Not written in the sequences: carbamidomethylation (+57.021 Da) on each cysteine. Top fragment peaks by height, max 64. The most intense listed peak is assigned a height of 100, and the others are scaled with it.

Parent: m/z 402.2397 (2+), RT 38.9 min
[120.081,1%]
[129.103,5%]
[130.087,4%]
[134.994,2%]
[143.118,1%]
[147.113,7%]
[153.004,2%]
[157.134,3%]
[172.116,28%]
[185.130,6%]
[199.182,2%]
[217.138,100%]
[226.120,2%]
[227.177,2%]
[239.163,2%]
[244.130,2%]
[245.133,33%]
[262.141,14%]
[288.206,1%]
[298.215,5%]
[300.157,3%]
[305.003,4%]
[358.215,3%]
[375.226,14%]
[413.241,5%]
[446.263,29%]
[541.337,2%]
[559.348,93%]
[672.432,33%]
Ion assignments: {"y1 +K": 147.11, "y2 +D": 262.14, "y3 +L": 375.23, "y4 +A": 446.26, "y5 +I": 559.35, "y6 +L": 672.43, "b2 +ML": 245.13, "b3 +I": 358.22, "y1-H2O": 129.10, "y1-NH3": 130.09, "y2-H2O": 244.13, "y5-H2O": 541.34, "a2": 217.14, "int. IA-CO": 157.13, "int. IA": 185.13, "int. LI-CO": 199.18, "int. LI": 227.18, "int. LIA": 298.22, "int. ALD": 300.16, "int. IALD": 413.24}
Ranked matches: {"MLIALDK": 0.99}
Modified residues: none; Formula: C36H66N8O10S; Theoretical neutral mass: 802.4623 Da; Share of listed intensity explained: 89%; From protein: Krev interaction trapped protein 1 (KRIT1, O00522); Protein positions: 156-162; Observed mass: 802.465 Da; Residues the ladder does not order: none

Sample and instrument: The specimen is from Homo sapiens. Protease: trypsin. Fragmentation was carried out by HCD.